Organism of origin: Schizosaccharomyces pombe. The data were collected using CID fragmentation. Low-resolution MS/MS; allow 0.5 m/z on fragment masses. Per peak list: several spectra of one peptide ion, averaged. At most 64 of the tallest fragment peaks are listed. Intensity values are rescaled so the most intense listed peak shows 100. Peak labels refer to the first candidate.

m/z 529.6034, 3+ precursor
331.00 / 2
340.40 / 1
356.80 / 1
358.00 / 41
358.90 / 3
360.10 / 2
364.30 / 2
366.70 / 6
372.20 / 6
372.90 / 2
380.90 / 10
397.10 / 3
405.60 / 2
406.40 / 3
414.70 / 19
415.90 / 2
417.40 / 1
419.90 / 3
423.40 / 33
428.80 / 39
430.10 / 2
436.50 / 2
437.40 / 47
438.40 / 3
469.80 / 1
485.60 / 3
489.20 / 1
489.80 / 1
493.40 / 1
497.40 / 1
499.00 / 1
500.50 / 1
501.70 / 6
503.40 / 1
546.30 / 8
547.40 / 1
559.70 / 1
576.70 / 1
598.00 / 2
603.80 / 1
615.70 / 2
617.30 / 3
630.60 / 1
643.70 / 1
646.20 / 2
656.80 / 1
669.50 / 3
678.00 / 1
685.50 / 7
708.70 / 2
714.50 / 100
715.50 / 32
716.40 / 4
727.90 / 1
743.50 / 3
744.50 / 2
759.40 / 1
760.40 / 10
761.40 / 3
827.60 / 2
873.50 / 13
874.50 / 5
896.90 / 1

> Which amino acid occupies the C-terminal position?
It is lysine (K).

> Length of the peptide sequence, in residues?
Residue count: 16.

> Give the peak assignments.
y6 546.30; y7 +A 617.30; y8 +P 714.50; y9^2+ +L 414.70; b7 760.40; b7^2+ 380.90; b8 +L 873.50; b8^2+ 437.40; b14^2+ 685.50; y8^2+ or b4 358.00; y6 13C 547.40; y8 13C 715.50; b7 13C 761.40; b8 13C 874.50

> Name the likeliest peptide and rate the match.
1. NGGERM[Oxidation]VLPAGEAAAK: 99%

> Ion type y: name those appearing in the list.
y6, y7, y8 and y9.

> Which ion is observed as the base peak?
It is y8 at m/z 714.50: the last 8 residues (PAGEAAAK), charge 1+.

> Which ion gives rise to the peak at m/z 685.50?
Peak at m/z 685.50, assigned b14^2+: the first 14 residues (NGGERMVLPAGEAA), charge 2+.

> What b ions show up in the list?
b7, b8 and b14.